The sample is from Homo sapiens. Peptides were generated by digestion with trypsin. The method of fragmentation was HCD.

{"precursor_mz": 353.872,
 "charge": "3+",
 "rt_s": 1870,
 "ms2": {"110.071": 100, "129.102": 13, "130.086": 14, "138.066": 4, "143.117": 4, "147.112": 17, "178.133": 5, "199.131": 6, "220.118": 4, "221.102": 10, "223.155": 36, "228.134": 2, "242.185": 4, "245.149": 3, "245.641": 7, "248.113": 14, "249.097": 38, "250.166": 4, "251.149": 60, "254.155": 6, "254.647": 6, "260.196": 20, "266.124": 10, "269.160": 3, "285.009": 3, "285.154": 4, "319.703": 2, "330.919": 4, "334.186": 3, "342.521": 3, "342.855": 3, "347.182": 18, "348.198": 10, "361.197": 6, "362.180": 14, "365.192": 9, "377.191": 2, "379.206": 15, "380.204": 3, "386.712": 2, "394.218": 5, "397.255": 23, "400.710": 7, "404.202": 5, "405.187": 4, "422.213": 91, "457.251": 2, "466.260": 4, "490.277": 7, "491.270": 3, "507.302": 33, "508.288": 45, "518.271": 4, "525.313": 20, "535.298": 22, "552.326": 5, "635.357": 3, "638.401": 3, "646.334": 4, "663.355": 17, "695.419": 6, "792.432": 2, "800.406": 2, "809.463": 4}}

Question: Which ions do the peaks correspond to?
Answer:
147.112	y1+
260.196	y2+
397.255	y3+
199.131	y3++
525.313	y4+
638.401	y5+
319.703	y5++
695.419	y6+
809.463	y7+
251.149	b2+
365.192	b3+
422.213	b4+
535.298	b5+
663.355	b6+
800.406	b7+
400.710	b7++
457.251	b8++
129.102	y1-H2O+
130.086	y1-NH3+
242.185	y2-H2O+
507.302	y4-H2O+
508.288	y4-NH3+
254.647	y4-NH3++
792.432	y7-NH3+
347.182	b3-H2O+
404.202	b4-H2O+
405.187	b4-NH3+
518.271	b5-NH3+
646.334	b6-NH3+
223.155	a2+
394.218	a4+
635.357	a6+
348.198	precursor-NH3+++
228.134	internal LN
266.124	internal QH
285.154	internal LNG
379.206	internal LQH
110.071	imm H

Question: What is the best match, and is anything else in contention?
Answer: {"HLNGLQHLK": "firm, 99%"}

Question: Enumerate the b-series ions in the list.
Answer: b2, b3, b4, b5, b6, b7 and b8.